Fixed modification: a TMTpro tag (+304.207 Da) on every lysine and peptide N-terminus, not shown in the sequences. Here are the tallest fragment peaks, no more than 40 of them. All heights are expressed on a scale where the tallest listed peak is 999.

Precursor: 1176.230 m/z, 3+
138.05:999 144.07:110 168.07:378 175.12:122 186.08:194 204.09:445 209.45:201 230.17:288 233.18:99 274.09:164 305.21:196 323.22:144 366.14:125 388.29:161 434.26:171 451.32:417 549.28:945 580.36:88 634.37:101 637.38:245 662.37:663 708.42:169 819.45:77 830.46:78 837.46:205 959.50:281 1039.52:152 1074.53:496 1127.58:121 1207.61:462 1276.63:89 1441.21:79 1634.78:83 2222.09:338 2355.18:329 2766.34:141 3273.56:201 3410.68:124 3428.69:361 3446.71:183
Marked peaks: 451.32 [y1 +K] | 580.36 [y2 +E] | 637.38 [y3 +G] | 708.42 [y4 +A] | 837.46 [y5 +E] | 1039.52 [y7 +SD] | 1207.61 [y9 +PA] | 434.26 [b1 +E] | 549.28 [b2 +D] | 662.37 [b3 +L] | 830.46 [b5 +PA] | 959.50 [b6 +E] | 1074.53 [b7 +N[Deamidated]] | 819.45 [y5-18] | 1276.63 [y10-18] | 2355.18 [y17-98] | 2222.09 [b15-98] | 634.37 [a3] | 305.21 [cleaved tag]
Rank 1: EDLPAEN[Deamidated]GET[Phospho]KTEESPASDEAGEK, probability 0.85
Modifications: deamidation on N7 and phosphorylation on T10; Taxon: Homo sapiens; Measured neutral mass: 3525.668 Da

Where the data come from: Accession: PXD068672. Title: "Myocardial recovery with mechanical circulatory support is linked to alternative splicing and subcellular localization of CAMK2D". Taxon: Homo sapiens. SP3 digestion with Lys-C/trypsin, serial TiO2 then Fe-NTA phosphopeptide enrichment, TMTpro labelling, high-pH reversed-phase fractionation into 12 fractions, nanoLC C18 on Q Exactive HF-X, MS2 by HCD. Recorded for this sample: material: left ventricular myocardium. Enzymatic digestion was performed using trypsin. Spectrometer: Q Exactive HF-X. Peaks come from MaxQuant's processed lists, in which most multiply charged fragments are given as 1+.